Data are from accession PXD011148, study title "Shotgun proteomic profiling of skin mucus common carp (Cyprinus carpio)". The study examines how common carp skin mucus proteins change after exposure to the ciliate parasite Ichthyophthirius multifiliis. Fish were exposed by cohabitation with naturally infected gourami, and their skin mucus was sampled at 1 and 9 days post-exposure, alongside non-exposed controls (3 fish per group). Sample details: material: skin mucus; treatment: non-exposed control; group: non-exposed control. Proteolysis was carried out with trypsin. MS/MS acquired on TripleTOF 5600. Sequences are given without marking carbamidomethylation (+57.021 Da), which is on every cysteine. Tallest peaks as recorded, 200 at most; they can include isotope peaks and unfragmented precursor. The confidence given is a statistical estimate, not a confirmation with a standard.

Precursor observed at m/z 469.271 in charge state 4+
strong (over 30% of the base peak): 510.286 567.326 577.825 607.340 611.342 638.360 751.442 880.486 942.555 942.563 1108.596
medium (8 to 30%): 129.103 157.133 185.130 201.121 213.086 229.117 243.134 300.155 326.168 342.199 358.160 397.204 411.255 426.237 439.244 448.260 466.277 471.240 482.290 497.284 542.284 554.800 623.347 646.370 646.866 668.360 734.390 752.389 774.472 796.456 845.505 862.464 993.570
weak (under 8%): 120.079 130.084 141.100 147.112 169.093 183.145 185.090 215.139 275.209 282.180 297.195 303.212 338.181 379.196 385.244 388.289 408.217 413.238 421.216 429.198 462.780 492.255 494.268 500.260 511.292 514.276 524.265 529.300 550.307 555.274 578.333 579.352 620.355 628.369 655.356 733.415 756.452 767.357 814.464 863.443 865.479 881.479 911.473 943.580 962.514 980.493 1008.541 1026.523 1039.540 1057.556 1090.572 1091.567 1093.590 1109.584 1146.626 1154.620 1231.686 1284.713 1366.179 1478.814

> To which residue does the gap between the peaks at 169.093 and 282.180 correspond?
Subtraction gives 113.087, which matches the residue mass of leucine or isoleucine (L/I) (113.084).

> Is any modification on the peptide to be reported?
The answer is no.

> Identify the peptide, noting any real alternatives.
APLDIPIPDPAKEELKK
Estimated probability: 99%

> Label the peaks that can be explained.
y1-H2O 129.103
y1-NH3 130.084
a2 141.100
y1 147.112
b2 169.093
y2 275.209
b3 282.180
int PLD 326.168
int LDI 342.199
b4-H2O 379.196
y3 388.289
b4 397.204
y8-H2O^2+ 462.780
b5 510.286
b5 13C 511.292
y9^2+ 529.300
int PAKEE 555.274
y10^2+ 577.825
b6 607.340
y5-H2O 628.369
y5 646.370
int PAKEEL 668.360
y6-H2O 756.452
y6 774.472
y7 845.505
y8 942.563
y10 1154.620

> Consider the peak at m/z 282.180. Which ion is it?
The ion at m/z 282.180 is b3, corresponding to the first 3 residues (APL), charge 1+.